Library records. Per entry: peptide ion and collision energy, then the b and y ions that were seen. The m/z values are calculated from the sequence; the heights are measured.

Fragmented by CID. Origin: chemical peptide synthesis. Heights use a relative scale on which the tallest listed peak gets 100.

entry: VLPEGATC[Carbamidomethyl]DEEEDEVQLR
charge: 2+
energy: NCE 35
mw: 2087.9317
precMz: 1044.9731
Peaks
416.262, int 2 y(3)
515.330, int 2 y(4)
644.373, int 2 y(5)
759.400, int 2 y(6)
888.442, int 2 y(7)
938.897, int 100 y(16)++
1017.485, int 2 y(8)
1146.527, int 2 y(9)
1261.554, int 2 y(10)
1421.585, int 3 y(11)
1522.633, int 4 y(12)
1650.691, int 3 y(14)
1673.685, int 2 b(15)

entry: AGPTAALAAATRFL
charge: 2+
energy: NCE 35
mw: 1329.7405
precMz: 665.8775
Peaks
279.170, int 29 y(2)
375.219, int 1 y(7)++
398.203, int 3 b(5)
435.271, int 13 y(3)
469.241, int 5 b(6)
526.796, int 81 b(12)++
536.319, int 17 y(4)
553.322, int 3 y(11)++
582.325, int 10 b(7)
600.330, int 100 b(13)++
601.848, int 15 y(12)++
607.356, int 18 y(5)
630.359, int 7 y(13)++
653.362, int 11 b(8)
678.393, int 17 y(6)
724.399, int 12 b(9)
749.430, int 14 y(7)
795.436, int 11 b(10)
862.515, int 9 y(8)
896.484, int 7 b(11)
933.552, int 8 y(9)
1004.589, int 1 y(10)
1052.585, int 73 b(12)
1199.653, int 2 b(13)
1202.689, int 2 y(12)

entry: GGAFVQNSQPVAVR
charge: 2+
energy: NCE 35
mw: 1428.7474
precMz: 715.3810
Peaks
274.187, int 10 y(2)
333.156, int 6 b(4)
345.224, int 18 y(3)
432.224, int 14 b(5)
444.293, int 6 y(4)
499.773, int 2 y(9)++
541.346, int 100 y(5)
549.307, int 4 y(10)++
560.283, int 8 b(6)
622.841, int 7 y(11)++
658.359, int 3 y(12)++
669.404, int 18 y(6)
674.326, int 5 b(7)
756.436, int 22 y(7)
761.358, int 5 b(8)
870.479, int 36 y(8)
889.416, int 30 b(9)
998.538, int 46 y(9)
1085.537, int 14 b(11)
1097.606, int 12 y(10)
1156.575, int 13 b(12)
1255.643, int 15 b(13)

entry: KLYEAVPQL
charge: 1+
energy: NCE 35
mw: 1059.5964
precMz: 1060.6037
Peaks
357.213, int 2 y(3)
405.250, int 2 b(3)
534.292, int 2 b(4)
605.329, int 4 b(5)
704.398, int 100 b(6)
801.451, int 2 b(7)
929.509, int 6 b(8)

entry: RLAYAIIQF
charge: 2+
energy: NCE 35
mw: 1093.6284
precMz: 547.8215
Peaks
166.086, int 19 y(1)
252.650, int 3 b(4)++
270.192, int 59 b(2)
294.145, int 34 y(2)
341.230, int 3 b(3)
344.711, int 9 b(6)++
401.253, int 72 b(7)++
407.229, int 66 y(3)
465.282, int 97 b(8)++
504.293, int 16 b(4)
520.313, int 31 y(4)
575.330, int 16 b(5)
591.350, int 3 y(5)
688.414, int 100 b(6)
754.413, int 3 y(6)
801.498, int 88 b(7)
929.557, int 47 b(8)

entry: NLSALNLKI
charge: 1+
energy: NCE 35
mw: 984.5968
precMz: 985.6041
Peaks
373.281, int 2 y(3)
386.203, int 6 b(4)
487.324, int 21 y(4)
499.287, int 28 b(5)
600.408, int 18 y(5)
613.330, int 28 b(6)
671.445, int 14 y(6)
726.414, int 100 b(7)
758.477, int 21 y(7)
854.509, int 26 b(8)
871.561, int 10 y(8)

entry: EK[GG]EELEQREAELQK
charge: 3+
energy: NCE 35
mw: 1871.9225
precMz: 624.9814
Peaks
194.631, int 1 y(3)++
251.119, int 3 b(3)++
259.153, int 1 y(4)++
275.171, int 3 y(2)
359.193, int 1 y(6)++
372.188, int 7 b(2)
388.255, int 17 y(3)
436.703, int 1 b(6)++
437.243, int 9 y(7)++
500.733, int 2 b(7)++
501.230, int 71 b(3)
517.298, int 7 y(4)
565.794, int 42 y(9)++
588.335, int 14 y(5)
622.336, int 4 y(10)++
630.273, int 1 b(4)
643.305, int 2 b(9)++
678.823, int 8 b(10)++
686.857, int 47 y(11)++
717.378, int 5 y(6)
743.357, int 8 b(5)
751.378, int 100 y(12)++
799.886, int 8 b(12)++
863.916, int 11 b(13)++
872.400, int 4 b(6)
873.479, int 5 y(7)
1001.537, int 1 y(8)